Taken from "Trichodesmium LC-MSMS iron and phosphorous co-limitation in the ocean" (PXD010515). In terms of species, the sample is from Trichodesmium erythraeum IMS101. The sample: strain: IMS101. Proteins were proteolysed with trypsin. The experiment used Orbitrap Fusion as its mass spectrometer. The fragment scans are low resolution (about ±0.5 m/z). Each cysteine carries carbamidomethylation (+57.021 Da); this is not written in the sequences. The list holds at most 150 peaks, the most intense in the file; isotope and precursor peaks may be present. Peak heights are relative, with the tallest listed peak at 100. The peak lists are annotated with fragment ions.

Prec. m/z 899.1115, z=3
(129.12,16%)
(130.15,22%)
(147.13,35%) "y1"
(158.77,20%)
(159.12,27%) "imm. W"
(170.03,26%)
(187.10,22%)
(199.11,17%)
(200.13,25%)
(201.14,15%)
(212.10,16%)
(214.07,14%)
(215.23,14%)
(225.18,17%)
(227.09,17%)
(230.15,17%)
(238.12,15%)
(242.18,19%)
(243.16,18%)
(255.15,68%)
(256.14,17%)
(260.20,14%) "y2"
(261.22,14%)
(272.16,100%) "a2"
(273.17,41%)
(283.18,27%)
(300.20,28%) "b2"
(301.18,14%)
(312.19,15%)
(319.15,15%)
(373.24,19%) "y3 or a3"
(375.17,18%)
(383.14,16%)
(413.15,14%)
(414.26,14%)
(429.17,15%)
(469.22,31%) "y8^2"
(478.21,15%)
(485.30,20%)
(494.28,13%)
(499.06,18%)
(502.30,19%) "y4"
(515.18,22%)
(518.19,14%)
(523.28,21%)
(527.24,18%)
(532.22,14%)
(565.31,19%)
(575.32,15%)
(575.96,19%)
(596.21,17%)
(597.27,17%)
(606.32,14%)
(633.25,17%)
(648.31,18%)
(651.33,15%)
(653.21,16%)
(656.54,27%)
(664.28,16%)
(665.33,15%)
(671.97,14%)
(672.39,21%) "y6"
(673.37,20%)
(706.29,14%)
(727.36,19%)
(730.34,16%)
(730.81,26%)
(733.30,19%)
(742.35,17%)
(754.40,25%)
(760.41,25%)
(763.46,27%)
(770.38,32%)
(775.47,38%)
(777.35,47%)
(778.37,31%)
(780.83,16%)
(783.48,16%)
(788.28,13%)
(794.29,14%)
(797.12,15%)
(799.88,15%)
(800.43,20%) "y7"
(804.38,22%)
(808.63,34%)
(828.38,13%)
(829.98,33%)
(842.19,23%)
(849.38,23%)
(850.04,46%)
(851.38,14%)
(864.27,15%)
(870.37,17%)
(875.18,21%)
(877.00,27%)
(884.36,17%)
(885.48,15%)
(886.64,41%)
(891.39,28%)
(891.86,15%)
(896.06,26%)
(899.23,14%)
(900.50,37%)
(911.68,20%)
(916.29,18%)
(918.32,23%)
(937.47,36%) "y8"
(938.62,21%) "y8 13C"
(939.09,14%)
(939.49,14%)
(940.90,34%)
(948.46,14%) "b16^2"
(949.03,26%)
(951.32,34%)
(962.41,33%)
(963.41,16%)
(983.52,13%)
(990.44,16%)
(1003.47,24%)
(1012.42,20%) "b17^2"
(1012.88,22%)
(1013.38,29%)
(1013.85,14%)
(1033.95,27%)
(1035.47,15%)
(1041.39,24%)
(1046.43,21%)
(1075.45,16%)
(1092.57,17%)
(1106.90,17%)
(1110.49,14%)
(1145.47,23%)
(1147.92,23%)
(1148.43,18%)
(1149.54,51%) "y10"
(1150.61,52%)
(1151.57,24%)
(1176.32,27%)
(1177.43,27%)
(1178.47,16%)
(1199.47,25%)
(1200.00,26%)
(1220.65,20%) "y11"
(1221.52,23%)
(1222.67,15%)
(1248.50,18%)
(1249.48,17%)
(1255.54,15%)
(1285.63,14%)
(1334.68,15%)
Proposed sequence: WLTDNGFDHEFLAPDHQGIEIIK
Est. probability: 99%
Competing matches: none
Modified residues: none
Elemental formula: C124H179N31O37
Precursor error: +1.8 ppm
Intensity explained: 15%
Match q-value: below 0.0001
Organism: Trichodesmium erythraeum